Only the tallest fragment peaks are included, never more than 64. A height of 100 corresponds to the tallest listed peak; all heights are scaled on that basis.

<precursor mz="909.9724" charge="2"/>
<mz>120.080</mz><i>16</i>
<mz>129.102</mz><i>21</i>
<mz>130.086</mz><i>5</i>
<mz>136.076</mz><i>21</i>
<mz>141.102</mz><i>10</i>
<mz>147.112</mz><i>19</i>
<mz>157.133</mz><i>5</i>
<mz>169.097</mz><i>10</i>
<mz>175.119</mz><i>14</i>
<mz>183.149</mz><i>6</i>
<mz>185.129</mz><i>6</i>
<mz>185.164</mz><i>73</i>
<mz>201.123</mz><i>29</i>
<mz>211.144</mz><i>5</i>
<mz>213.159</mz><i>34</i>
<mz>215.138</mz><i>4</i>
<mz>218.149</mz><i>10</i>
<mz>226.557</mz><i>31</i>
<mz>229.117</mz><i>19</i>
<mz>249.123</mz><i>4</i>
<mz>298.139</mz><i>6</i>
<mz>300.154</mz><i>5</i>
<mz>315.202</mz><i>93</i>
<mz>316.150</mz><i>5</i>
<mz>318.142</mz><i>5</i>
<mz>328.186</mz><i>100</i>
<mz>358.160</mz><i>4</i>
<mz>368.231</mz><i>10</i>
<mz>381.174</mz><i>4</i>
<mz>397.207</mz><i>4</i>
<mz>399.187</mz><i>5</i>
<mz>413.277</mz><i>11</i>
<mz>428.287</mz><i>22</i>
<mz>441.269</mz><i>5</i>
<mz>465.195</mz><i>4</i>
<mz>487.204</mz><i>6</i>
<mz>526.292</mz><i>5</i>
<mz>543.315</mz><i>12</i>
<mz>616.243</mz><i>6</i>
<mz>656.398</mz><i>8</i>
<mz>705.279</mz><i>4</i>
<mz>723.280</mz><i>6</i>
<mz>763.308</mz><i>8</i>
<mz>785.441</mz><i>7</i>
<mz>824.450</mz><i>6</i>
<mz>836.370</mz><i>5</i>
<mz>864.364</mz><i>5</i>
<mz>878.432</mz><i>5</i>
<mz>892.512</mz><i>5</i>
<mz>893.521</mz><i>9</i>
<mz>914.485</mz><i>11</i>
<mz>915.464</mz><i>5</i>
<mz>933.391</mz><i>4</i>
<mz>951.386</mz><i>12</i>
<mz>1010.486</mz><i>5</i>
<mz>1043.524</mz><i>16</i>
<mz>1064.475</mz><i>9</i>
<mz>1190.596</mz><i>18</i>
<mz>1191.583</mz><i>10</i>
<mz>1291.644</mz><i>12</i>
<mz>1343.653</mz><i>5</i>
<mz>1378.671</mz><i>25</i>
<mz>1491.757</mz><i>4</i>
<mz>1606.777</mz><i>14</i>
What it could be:
  VIDISTFEEEIDIPAK: 99%
Mods: none; Chemical formula: C82H131N17O29; Monoisotopic mass: 1817.9299 Da; Precursor mass error: +0.2 ppm; Intensity explained: 75%; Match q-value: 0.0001; Protein: Outer membrane protein/protective antigen OMA87 (Ferpe_1009, H9UC75); Organism: Fervidobacterium pennivorans; Order not shown by the fragments: V1-I2
Matched peaks:
mz,ion
328.186,b3
315.202,y3
185.164,a2
213.159,b2
201.123,y2-NH3
1378.671,y12
428.287,y4
129.102,y1-H2O
147.112,y1
229.117,ID internal
1190.596,y10
120.080,F immonium
1043.524,y9
1606.777,y14
543.315,y5
1291.644,y11
413.277,a4
914.485,y8
169.097,PA internal
218.149,y2
141.102,PA-CO internal
656.398,y6
785.441,y7
298.139,DIS-H2O internal
183.149,IP-CO internal
487.204,EEID internal
316.150,DIS internal
441.269,b4
526.292,y5-NH3
130.086,y1-NH3
211.144,IP internal
249.123,TF internal
1491.757,y13
465.195,STFE internal
397.207,DIPA internal
358.160,EID internal

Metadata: The origin of the sample is Fervidobacterium pennivorans DSM 9078. The sample: strain: DSM 9078; genome: CP003260. Proteins were digested with trypsin. Instrument for these spectra: Orbitrap Exploris 480.